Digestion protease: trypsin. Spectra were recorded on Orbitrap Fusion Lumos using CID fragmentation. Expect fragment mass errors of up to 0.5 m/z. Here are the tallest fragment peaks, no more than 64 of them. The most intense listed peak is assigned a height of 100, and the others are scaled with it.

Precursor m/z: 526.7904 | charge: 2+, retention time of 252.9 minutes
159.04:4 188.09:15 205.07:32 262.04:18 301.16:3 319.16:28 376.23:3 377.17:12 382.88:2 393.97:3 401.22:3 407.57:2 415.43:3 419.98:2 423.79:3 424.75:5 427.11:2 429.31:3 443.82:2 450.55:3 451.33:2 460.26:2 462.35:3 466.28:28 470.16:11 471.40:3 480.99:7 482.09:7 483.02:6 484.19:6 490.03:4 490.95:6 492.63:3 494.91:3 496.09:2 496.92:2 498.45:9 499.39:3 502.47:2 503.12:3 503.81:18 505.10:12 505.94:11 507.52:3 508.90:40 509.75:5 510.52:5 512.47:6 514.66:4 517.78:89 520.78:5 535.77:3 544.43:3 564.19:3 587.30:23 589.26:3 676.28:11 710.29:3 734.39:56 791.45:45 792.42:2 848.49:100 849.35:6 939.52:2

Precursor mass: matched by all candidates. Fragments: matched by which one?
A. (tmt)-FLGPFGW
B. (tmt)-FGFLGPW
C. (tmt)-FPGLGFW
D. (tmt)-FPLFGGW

The answer is D.

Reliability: high
Fragment matches: 159.04 Imm-W, 205.07 y1, 262.04 y2, 301.16 y3-H2O, 319.16 y3, 377.17 b1, 466.28 y4, 517.78 parent-H2O(2+), 587.30 b3, 676.28 y6, 734.39 b4, 791.45 b5, 792.42 b5 M+1, 848.49 b6, 849.35 b6 M+1